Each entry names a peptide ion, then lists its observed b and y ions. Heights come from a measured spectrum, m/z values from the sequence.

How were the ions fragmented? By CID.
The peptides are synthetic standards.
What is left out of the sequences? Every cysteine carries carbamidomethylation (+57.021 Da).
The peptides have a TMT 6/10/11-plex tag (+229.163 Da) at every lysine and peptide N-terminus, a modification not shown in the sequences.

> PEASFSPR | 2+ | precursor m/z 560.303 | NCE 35
175.119 10 y1
272.172 14 y2
359.204 6 y3
456.266 63 b2
506.272 10 y4
527.303 26 b3
593.304 17 y5
614.335 24 b4
664.341 76 y6
761.403 39 b5
793.384 12 y7
848.435 100 b6
945.488 26 b7

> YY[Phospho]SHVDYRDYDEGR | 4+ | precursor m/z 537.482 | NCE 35
175.119 8 y1
232.140 51 y2
304.139 3 y7+++
320.140 8 y5++
358.493 2 y8+++
361.183 100 y3
377.654 3 y6++
393.234 6 b1
396.835 2 y9+++
430.681 89 b4++
455.704 3 y7++
465.210 13 b8+++
475.544 9 y11+++
476.210 16 y4
480.215 22 b5++
503.552 30 b9+++
504.555 16 y12+++
557.906 4 b10+++
585.565 2 y13+++
594.749 34 y9++
596.249 93 b11+++
619.260 6 b7++
636.263 11 b2
639.273 61 y5
644.284 63 y10++
658.270 8 b13+++
697.311 2 b8++
712.813 95 y11++
723.295 14 b3
754.300 20 y6
754.824 10 b9++
756.329 5 y12++
836.356 2 b10++
860.354 6 b4
877.844 2 y13++
893.869 3 b11++
958.391 1 b12++
959.423 1 b5
1074.449 1 b6

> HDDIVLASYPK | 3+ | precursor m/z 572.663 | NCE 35
237.168 3 y2++
376.276 2 y1
405.221 3 b5++
461.763 9 b6++
473.328 100 y2
497.282 24 b7++
540.798 11 b8++
622.330 24 b9++
636.392 6 y3
723.424 6 y4
809.435 5 b5
922.520 2 b6

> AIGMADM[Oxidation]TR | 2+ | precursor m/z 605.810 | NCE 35
301.207 25 b1
414.291 25 b2
423.202 50 y3
788.417 100 b6
797.328 12 y7

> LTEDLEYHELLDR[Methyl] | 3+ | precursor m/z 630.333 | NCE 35
189.135 8 y1
304.162 4 y2
330.190 2 y5++
343.254 4 b1
398.719 31 y6++
417.246 12 y3
444.302 3 b2
480.251 24 y7++
530.330 37 y4
544.772 3 y8++
573.345 16 b3
601.314 100 y9++
615.814 61 b8++
658.828 6 y10++
659.372 47 y5
680.335 41 b9++
688.371 57 b4
723.349 4 y11++
736.877 12 b10++
773.873 16 y12++
793.419 12 b11++
796.431 32 y6
801.456 21 b5
850.933 29 b12++
930.498 50 b6
959.495 11 y7
1088.537 3 y8
1093.562 30 b7